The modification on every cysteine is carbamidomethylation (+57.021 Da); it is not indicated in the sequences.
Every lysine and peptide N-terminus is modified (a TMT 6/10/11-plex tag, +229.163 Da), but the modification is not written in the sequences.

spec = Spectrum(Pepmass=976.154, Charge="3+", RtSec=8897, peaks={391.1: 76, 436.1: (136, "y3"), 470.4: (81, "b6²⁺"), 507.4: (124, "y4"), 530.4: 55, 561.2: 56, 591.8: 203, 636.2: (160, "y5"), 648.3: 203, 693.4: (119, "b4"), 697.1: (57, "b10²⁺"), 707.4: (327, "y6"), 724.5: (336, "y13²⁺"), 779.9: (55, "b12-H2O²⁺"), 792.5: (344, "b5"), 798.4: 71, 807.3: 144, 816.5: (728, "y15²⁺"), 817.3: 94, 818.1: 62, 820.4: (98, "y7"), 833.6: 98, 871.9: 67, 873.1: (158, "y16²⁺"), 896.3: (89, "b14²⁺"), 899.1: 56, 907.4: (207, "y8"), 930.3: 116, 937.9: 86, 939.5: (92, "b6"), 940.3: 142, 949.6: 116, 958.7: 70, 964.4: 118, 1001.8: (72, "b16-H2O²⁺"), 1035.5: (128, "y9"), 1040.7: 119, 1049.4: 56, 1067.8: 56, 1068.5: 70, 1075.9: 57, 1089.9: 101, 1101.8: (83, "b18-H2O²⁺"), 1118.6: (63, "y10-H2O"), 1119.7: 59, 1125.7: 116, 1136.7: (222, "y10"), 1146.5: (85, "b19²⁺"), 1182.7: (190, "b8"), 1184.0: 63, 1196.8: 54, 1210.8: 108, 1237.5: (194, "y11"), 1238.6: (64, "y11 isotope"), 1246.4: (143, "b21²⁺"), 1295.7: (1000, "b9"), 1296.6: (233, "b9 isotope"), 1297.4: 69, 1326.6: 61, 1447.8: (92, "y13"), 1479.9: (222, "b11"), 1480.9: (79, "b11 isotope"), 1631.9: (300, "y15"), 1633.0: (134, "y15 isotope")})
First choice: DYANVFQDLPSPLTTQSIAEACTR
Match confidence: 99%
Mods: only the fixed ones
Monoisotopic mass: 2925.4381 Da
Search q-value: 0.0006
From protein: V-type proton ATPase subunit (PAPYR_3653, A0ABQ8UM46)
Location: 48-71
Protein's organism: Paratrimastix pyriformis
Specificity: one end was not made by the enzyme

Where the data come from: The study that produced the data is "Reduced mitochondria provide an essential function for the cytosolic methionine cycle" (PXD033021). Sample from Paratrimastix pyriformis. The digesting enzyme was trypsin. Mass spectrometer Orbitrap Fusion, fragmentation CID. The fragment scans are low resolution (about ±0.5 m/z).